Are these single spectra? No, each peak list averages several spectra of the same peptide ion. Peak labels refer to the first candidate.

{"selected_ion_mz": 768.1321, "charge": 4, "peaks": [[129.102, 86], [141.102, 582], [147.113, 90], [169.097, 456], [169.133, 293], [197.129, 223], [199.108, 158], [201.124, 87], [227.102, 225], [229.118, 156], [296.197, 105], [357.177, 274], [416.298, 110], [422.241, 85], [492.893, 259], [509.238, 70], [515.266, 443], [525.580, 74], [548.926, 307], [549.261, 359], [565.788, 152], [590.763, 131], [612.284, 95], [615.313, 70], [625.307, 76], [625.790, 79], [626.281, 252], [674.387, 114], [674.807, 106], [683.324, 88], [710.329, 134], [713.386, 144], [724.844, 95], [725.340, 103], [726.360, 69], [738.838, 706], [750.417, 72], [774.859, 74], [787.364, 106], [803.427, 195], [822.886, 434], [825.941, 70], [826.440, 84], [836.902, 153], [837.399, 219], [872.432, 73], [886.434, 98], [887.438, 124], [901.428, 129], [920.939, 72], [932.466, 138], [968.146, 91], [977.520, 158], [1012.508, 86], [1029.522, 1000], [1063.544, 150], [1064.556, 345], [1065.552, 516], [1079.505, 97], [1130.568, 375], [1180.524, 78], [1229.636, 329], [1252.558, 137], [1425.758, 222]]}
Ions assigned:
147.113: y1
416.298: y3
674.387: y5
803.427: y6
932.466: y7
1029.522: y8
515.266: y8^2
1130.568: y9
565.788: y9^2
1229.636: y10
615.313: y10^2
1425.758: y12
713.386: y12^2
825.941: y14^2
169.097: b2
725.340: b8
674.807: b12^2
710.329: b13^2
822.886: b15^2
548.926: b15^3
920.939: b17^2
129.102: y1-H2O
1012.508: y8-NH3
141.102: a2
169.133: int(PV-CO)
197.129: int(PV)
199.108: int(TP)
201.124: int(VT)
227.102: int(PE)
296.197: int(PVV)
422.241: int(PQPV)
549.261: b15^3 iso1
826.440: y14^2 iso1
Peptide call: PAPEGATTHWYHAPQPVVTPEEEELRK - very high
Chemical formula: C138H205N37O43
Share of listed intensity explained: 60%
Backbone bonds with an ion: 13 of 26

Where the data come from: The sample was taken from Escherichia coli. Acquired with HCD fragmentation.